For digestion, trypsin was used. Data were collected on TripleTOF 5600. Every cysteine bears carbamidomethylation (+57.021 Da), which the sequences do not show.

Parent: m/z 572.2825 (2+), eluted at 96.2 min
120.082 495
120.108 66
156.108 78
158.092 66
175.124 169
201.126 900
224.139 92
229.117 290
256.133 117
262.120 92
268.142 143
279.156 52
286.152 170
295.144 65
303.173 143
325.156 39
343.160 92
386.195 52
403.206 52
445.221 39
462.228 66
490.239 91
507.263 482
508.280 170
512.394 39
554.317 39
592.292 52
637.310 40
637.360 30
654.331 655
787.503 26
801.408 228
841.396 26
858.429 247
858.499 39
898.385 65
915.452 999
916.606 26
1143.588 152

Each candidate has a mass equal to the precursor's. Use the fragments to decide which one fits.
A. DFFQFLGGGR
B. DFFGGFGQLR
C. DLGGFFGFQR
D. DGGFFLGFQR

Candidate C: DLGGFFGFQR.

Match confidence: 99%
Explained peaks: immonium F = 120.082 | y1-NH3 = 158.092 | a2 = 201.126 | b2 = 229.117 | internal GGF = 262.120 | y2-NH3 = 286.152 | internal FF = 295.144 | y2 = 303.173 | b4-H2O = 325.156 | b4 = 343.160 | b5 = 490.239 | y4 = 507.263 | b6 = 637.310 | y5 = 654.331 | y6 = 801.408 | b8 = 841.396 | y7 = 858.429 | y8 = 915.452